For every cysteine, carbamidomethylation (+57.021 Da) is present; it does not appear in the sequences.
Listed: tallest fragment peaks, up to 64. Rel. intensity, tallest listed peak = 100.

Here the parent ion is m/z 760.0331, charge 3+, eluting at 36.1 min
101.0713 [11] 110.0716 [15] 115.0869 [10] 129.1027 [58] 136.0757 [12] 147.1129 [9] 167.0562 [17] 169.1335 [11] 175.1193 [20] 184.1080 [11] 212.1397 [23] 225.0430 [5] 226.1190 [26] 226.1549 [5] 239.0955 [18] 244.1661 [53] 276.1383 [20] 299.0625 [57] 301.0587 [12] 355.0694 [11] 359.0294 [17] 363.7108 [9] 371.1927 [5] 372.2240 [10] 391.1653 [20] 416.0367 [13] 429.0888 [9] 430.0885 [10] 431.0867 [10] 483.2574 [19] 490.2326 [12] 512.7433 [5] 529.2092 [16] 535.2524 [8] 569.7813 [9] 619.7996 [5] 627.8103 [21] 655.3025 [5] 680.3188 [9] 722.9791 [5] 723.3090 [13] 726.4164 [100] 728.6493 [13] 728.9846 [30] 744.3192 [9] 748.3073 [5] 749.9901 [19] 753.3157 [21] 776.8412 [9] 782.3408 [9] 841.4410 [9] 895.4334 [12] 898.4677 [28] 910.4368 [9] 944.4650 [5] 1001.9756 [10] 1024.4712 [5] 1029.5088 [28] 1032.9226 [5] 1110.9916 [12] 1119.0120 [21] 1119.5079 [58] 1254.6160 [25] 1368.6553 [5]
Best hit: M[+15.9949]KDVYEKNPQMGDPGSLQPK
Confidence: 0.99
Modified residues: oxidation on M1; Elemental formula: C97H156N26O33S2; Theoretical neutral mass: 2277.0770 Da; Precursor error: +0.2 ppm; Bond coverage: 13 of 19; From protein: Formin-binding protein 1-like (FNBP1L, Q5T0N5); Location: 431-450; Species: Homo sapiens; Neutral mass: 2277.077 Da; Order not shown by the fragments: M1-K2, Y5-E6, P9-Q10, P14-L17
Fragment assignments:
mz,ion
726.4164,y7
129.1027,y1-H2O
244.1661,y2
898.4677,y9
1029.5088,y10
1254.6160,y12
212.1397,b2-CH4SO
627.8103,y12^2
391.1653,b3
276.1383,b2
483.2574,internal PGSLQ
529.2092,internal PQMGD
136.0757,immonium Y
490.2326,b4
101.0713,immonium Q
372.2240,y3
1001.9756,y18^2
782.3408,b6
910.4368,b7
776.8412,b13^2
363.7108,y7^2
147.1129,y1
841.4410,y8
535.2524,internal YEKN
512.7433,b8^2
944.4650,y17^2
1024.4712,b8
1368.6553,y13
226.1549,y2-H2O

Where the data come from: The sample is from Homo sapiens. The sample was digested using trypsin. Ions fragmented via HCD.